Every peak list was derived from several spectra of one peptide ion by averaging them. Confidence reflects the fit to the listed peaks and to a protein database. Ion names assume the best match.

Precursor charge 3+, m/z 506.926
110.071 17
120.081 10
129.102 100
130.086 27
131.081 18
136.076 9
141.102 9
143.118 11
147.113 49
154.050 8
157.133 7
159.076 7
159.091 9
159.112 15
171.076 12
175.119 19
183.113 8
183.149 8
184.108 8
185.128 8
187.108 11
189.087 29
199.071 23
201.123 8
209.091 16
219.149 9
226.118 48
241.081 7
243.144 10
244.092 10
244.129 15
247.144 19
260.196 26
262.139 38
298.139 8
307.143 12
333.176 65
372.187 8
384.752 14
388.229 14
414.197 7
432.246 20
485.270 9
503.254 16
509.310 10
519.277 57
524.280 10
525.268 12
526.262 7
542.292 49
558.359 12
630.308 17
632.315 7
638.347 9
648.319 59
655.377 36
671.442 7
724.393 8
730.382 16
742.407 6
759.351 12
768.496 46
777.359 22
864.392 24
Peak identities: {"y1-H2O": 129.102, "y1-NH3": 130.086, "y1": 147.113, "SV-CO internal": 159.112, "LS-H2O internal": 183.113, "SV internal": 187.108, "LS internal": 201.123, "b2-NH3": 226.118, "b2": 243.144, "NE internal": 244.092, "y2-H2O": 244.129, "y2": 262.139, "y3": 333.176, "b3": 372.187, "NELG internal": 414.197, "y4": 432.246, "b4": 485.270, "y5": 519.277, "b5-H2O": 524.280, "b5-NH3": 525.268, "b5-NH3 iso1": 526.262, "b5": 542.292, "y6-H2O": 630.308, "b6-NH3": 638.347, "y6": 648.319, "b6": 655.377, "b7-H2O": 724.393, "b7": 742.407, "y7-H2O": 759.351, "y7": 777.359, "y8": 864.392}
Proposed peptide: KNELGLSQ[Deamidated]ESVADK [confident, 99%]
Molecular formula: C63H107N17O26
Theoretical neutral mass: 1517.7573 Da
Backbone bonds with an ion: 12 of 13
Order not shown by the fragments: K1-N2

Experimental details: Source species: Escherichia coli. Acquired with HCD fragmentation.